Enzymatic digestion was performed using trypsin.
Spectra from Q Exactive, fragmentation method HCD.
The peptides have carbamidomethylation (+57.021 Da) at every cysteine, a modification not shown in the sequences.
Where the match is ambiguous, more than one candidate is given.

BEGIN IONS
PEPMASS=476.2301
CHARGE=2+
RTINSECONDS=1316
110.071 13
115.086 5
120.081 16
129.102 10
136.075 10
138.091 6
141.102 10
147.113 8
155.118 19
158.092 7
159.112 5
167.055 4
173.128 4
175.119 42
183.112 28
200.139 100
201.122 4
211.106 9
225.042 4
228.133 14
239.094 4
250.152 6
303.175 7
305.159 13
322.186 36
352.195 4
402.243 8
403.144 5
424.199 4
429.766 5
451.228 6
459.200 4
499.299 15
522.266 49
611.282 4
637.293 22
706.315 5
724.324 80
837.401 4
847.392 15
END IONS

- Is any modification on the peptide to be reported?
  No modifications to list.

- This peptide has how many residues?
  The peptide is 8 residues long.

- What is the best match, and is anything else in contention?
  * NLSDAEFR, almost certain

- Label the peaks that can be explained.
  200.139	a2
724.324	y6
522.266	y4
175.119	y1
322.186	y2
183.112	internal LS-H2O
637.293	y5
120.081	imm F
228.133	b2
305.159	y2-NH3
211.106	b2-NH3
158.092	y1-NH3
451.228	y3
403.144	internal SDAE
706.315	y6-H2O
201.122	internal LS
837.401	y7
173.128	internal LS-CO

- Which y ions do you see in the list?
  y1, y2, y3, y4, y5, y6 and y7.

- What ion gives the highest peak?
  m/z 200.139 is identified as a2, representing the first 2 residues (NL), charge 1+, minus CO.